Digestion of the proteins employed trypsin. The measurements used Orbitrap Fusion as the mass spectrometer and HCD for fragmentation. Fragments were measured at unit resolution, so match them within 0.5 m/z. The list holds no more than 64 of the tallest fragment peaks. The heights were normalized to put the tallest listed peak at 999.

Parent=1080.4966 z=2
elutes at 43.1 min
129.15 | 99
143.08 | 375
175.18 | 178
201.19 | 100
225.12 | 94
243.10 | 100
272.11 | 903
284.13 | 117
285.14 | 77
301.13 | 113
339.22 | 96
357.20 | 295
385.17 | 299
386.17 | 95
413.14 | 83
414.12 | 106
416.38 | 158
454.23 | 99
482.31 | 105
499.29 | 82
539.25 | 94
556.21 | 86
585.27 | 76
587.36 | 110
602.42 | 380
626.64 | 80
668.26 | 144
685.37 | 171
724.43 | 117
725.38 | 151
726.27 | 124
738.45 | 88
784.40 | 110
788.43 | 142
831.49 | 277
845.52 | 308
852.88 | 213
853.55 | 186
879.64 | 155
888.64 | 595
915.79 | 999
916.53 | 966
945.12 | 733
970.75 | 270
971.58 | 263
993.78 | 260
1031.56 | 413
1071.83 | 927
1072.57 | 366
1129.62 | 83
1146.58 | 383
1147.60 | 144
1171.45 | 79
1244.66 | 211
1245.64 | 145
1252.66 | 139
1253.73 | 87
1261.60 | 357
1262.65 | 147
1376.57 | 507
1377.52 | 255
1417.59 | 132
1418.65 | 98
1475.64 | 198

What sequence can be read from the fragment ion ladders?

The precursor ion at m/z 1080.4966 carries charge 2+, so its neutral mass is 2158.979 Da.

Start at 19.018 (water plus a proton) and follow the y series from the C-terminus:
y? 416.38: +397.36 = a stretch of undetermined residues
y? 602.42: +186.04 = W
y? 788.43: +186.01 = a gap (could be W, or A + D, or E + G, or S + V, in either order)
y? 845.52: +57.09 = G
y? 916.53: +71.01 = A
y? 1031.56: +115.03 = D
y? 1146.58: +115.02 = D
y? 1261.60: +115.02 = D
y? 1376.57: +114.97 = D
y? 1475.64: +99.07 = V
Last y ion to whole peptide (MH+): 684.35 = a stretch of undetermined residues

b series from the N-terminal end, starting value H+ (1.007):
b2 143.08: +142.07 = possibly A + A
b3 272.11: +129.03 = E
b4 385.17: +113.06 = L/I
b5 499.29: +114.12 = N
b6 556.21: +56.92 = G
b7 685.37: +129.16 = E
b8 784.40: +99.03 = V

Putting the steps together: <142.07>ELNGEVDDDDAG<186.01>W<397.36>. This is not a full sequence. Leu and Ile weigh the same, so both are written L.

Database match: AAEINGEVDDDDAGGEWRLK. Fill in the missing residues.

142.07 Da is AA, whose residues add up to 142.074.
186.01 Da is GE, whose residues add up to 186.064.
397.36 Da is RLK, whose residues add up to 397.280.
Total: 2158.977 Da calculated, 2158.979 Da from the precursor.

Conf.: 99%
Annotated peaks: 129.15 -> y1-H2O+, 143.08 -> b2+, 243.10 -> y2-NH3+, 272.11 -> b3+, 357.20 -> a4+, 385.17 -> b4+, 386.17 -> b4+ isotope, 416.38 -> y3+, 482.31 -> b5-NH3+, 499.29 -> b5+, 539.25 -> b6-NH3+, 556.21 -> b6+, 585.27 -> y4-NH3+, 602.42 -> y4+, 668.26 -> b7-NH3+, 685.37 -> b7+, 738.45 -> y13++, 784.40 -> b8+, 788.43 -> y6+, 831.49 -> y15++, 845.52 -> y7+, 888.64 -> y16++, 916.53 -> y8+, 945.12 -> y17++, 1031.56 -> y9+, 1071.83 -> precursor-H2O++, 1129.62 -> b11+ or y10-NH3+, 1146.58 -> y10+, 1147.60 -> y10+ isotope, 1244.66 -> b12+ or y11-NH3+, 1261.60 -> y11+, 1262.65 -> y11+ isotope, 1376.57 -> y12+, 1377.52 -> y12+ isotope, 1475.64 -> y13+